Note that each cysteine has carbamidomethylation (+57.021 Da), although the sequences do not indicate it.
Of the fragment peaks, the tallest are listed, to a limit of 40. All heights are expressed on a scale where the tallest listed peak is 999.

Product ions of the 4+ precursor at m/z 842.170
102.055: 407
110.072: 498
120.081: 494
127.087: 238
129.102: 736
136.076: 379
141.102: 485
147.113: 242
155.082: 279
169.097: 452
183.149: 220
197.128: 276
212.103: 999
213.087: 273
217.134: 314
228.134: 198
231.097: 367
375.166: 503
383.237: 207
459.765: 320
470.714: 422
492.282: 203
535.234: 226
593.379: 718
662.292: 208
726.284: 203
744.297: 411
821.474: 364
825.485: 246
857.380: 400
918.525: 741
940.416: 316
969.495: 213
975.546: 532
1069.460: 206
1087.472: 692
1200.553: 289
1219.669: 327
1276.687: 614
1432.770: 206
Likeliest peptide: APPCSGSSITEIINPNYMGVGPFGPPMPLHVK picked at isotope +1 (90%)
Modifications: only the fixed ones | Molecular formula: C151H234N38O43S3 | Matched intensity: 88% | Backbone bonds with an ion: 15 of 31 | Protein: Phosphatidylinositol 3,4,5-trisphosphate 5-phosphatase 1 (INPP5D, Q92835) | Protein positions: 899-930 | Organism: Homo sapiens
Marked peaks:
mz,ion
102.055,imm(E)
110.072,imm(H)
120.081,imm(F)
127.087,internal GP-CO
129.102,y_1-H2O
136.076,imm(Y)
141.102,a_2
147.113,y_1
155.082,internal GP
169.097,b_2
212.103,internal NP
213.087,internal TE-H2O
228.134,internal IN
231.097,internal TE
375.166,internal PNY
383.237,y_3
459.765,y_8^2+
593.379,y_5
662.292,internal PNYMGV
726.284,b_8-H2O
744.297,b_8
821.474,y_7
857.380,b_9
918.525,y_8
940.416,b_10-H2O
969.495,y_18^2+
975.546,y_9
1069.460,b_11-H2O
1087.472,b_11
1200.553,b_12
1219.669,y_11
1276.687,y_12
1432.770,y_14

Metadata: In terms of species, the sample is from Homo sapiens. Conditions of this sample: material: peripheral blood mononuclear cells; treatment: inflammatory stimulation; extract: nuclear proteins; method: Q Exactive LC-MS/MS. Digestion: trypsin. Fragmentation technique: HCD.